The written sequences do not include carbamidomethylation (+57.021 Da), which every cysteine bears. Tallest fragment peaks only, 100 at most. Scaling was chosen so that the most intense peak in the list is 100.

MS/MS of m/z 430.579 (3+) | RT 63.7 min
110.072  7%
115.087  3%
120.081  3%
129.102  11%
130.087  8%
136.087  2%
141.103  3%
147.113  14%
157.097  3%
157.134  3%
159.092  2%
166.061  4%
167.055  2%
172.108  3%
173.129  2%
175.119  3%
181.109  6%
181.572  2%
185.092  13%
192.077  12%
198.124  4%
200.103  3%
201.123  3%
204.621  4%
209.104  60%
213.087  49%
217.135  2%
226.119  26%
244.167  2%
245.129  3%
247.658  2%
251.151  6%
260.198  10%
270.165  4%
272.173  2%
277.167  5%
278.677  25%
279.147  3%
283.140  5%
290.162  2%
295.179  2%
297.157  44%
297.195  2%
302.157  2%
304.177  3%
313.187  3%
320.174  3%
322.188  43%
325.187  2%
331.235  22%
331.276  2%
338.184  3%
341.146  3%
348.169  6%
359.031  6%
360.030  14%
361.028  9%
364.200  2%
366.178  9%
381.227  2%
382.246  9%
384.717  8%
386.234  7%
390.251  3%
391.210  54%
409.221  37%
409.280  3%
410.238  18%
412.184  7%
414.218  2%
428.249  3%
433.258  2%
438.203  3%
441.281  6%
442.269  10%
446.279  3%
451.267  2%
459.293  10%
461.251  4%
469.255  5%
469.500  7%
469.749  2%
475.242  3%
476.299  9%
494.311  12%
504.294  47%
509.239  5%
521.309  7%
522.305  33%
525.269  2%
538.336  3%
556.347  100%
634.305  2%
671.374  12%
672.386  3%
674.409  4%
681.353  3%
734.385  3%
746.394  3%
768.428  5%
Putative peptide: AHLSLPDPQALK, probability 99%
Mods: none
Chemical formula: C58H96N16O17
Explained intensity: 77%
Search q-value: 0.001
Protein: Progranulin (GRN, P28799)
Residues: 350-361
Neutral mass: 1288.715 Da
Order taken from the database: A1-H2
Matched peaks:
ion	m/z
imm. H	110.072
y1-H2O	129.102
y1-NH3	130.087
y1	147.113
internal QA-CO	172.108
internal LS-CO	173.129
a2	181.109
internal PD-CO	185.092
internal PQ-CO	198.124
internal QA	200.103
internal LS	201.123
b2	209.104
internal PD	213.087
internal PQ	226.119
internal HL	251.151
y2	260.198
y5-NH3^2	270.165
y5^2	278.677
internal PQA	297.157
b3-H2O	304.177
internal QAL	313.187
internal HLS-H2O	320.174
b3	322.188
y3	331.235
internal HLS	338.184
internal DPQ	341.146
a4	381.227
y7^2	384.717
b4-H2O	391.210
b4	409.221
internal PQAL	410.238
internal DPQA	412.184
internal PDPQ	438.203
y4-H2O	441.281
y4-NH3	442.269
internal HLSL	451.267
y4	459.293
a5	494.311
b5-H2O	504.294
internal PDPQA	509.239
b5	522.305
y5	556.347
y6	671.374
b7	734.385
y7	768.428

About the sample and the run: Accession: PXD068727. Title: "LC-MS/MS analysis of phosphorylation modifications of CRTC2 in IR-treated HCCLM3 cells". The material is from Homo sapiens. The protease used was trypsin. Setup: Orbitrap Eclipse, HCD.